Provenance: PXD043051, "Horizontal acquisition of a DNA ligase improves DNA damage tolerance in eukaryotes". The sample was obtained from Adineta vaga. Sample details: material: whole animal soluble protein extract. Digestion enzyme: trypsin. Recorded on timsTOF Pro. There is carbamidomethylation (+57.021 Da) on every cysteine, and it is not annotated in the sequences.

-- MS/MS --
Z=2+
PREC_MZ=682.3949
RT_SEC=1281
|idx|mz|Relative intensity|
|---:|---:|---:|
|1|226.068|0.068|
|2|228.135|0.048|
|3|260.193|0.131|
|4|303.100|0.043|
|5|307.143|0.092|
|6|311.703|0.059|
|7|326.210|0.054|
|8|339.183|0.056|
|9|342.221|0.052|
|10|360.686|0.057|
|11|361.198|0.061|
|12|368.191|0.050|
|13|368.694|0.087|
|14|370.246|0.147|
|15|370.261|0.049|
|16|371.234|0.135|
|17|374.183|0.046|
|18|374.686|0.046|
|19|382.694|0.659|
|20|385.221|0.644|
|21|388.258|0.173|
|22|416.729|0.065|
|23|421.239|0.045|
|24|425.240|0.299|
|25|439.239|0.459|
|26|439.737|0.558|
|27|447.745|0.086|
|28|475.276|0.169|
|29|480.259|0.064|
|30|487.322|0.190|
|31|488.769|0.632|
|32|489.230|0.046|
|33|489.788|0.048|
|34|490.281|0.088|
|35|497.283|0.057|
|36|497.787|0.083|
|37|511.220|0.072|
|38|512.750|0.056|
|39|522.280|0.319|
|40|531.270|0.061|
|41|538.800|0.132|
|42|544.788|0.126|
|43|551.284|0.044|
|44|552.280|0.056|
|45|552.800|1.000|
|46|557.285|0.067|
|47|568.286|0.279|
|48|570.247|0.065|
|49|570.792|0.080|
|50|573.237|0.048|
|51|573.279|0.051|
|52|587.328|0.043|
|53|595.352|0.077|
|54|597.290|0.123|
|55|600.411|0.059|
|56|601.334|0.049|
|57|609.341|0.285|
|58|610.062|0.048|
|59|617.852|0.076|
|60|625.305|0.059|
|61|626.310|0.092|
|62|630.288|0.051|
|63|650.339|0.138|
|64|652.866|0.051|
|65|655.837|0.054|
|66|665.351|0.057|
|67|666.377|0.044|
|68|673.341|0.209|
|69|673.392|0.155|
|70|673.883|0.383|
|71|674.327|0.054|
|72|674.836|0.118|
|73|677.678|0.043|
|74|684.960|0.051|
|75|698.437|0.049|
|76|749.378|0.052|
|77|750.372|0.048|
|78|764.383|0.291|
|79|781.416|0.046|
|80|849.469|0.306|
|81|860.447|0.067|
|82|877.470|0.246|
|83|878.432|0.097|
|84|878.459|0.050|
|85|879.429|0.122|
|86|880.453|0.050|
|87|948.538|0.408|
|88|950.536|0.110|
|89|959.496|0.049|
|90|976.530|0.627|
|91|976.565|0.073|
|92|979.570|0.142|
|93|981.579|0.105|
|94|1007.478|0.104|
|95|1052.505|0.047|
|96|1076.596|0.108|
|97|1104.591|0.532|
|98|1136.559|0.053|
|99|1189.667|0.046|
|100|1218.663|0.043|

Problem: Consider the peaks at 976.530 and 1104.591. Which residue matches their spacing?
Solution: The separation is 128.061, consistent with glutamine (Q) at residue mass 128.059.

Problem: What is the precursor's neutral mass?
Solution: 1362.775 Da, where the mass equals 2 times (m/z − 1.00728).

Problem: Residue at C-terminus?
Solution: Lysine (K)

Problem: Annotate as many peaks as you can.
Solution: 260.193 is y2, 388.258 is y3, 487.322 is y4, 600.411 is y5, 979.570 is y8, 490.281 is y8++, 385.221 is b3, 522.280 is b4, 650.339 is b5, 764.383 is b6, 382.694 is b6++, 877.470 is b7, 439.239 is b7++, 976.530 is b8, 488.769 is b8++, 1104.591 is b9, 552.800 is b9++, 609.341 is b10++, 370.246 is y3-H2O, 371.234 is y3-NH3, 1076.596 is y9-H2O, 538.800 is y9-H2O++, 1189.667 is y10-H2O, 368.191 is b3-NH3, 374.183 is b6-NH3++, 860.447 is b7-NH3, 959.496 is b8-NH3, 480.259 is b8-NH3++, 849.469 is a7, 948.538 is a8, 673.392 is precursor-H2O++, 673.883 is precursor-NH3++, 228.135 is internal-NI

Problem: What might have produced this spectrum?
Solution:
* RLDHQNIVQLK (99%)

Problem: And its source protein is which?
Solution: Protein kinase domain-containing protein (XAT740_LOCUS58288, A0A816G2M7, Adineta ricciae), residues 95 to 105 (shared; other genes: 8).

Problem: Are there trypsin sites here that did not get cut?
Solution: 1 left uncut: after R1.

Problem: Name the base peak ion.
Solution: For m/z 552.800, the assignment is b9++: the first 9 residues (RLDHQNIVQ), charge 2+.